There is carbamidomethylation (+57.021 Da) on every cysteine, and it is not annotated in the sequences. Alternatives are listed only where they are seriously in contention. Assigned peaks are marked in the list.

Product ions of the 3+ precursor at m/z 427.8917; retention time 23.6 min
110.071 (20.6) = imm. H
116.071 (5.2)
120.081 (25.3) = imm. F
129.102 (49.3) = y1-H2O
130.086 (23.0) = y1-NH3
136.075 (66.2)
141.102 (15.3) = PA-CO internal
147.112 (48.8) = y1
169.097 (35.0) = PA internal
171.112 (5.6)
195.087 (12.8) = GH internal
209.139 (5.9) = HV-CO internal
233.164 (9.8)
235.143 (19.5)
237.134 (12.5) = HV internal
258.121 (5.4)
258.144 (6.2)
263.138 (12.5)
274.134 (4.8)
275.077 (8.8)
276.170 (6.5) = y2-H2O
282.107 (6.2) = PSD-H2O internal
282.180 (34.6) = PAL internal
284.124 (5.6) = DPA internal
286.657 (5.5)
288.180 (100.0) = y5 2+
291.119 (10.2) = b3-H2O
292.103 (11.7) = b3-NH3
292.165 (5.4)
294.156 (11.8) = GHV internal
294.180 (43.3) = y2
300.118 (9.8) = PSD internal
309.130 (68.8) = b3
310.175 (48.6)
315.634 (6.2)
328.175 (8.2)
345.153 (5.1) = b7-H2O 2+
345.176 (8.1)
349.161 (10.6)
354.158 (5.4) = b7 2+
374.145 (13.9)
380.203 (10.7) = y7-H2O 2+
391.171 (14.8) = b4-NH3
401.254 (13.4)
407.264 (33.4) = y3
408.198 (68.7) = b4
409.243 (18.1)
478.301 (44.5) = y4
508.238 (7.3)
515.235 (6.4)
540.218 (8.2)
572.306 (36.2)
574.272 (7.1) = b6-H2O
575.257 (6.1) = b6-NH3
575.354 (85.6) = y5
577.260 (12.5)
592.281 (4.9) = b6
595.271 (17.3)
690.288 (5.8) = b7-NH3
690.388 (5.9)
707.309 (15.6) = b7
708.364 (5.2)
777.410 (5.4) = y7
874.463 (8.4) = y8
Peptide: NGHVPSDPALFK, probability 0.99
PTMs: none | Chemical formula: C58H88N16O17 | Monoisotopic mass: 1280.6513 Da | Error: +1.5 ppm | Intensity explained: 70% | Backbone bonds with an ion: 9 of 11 | Organism: Homo sapiens | Order not fixed by the main ion series: N1-H3

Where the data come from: Organism(s): Homo sapiens. Sample conditions: strain: HEK293T; material: cells. Peptides were produced with trypsin as the protease. The experiment used HCD for fragmentation.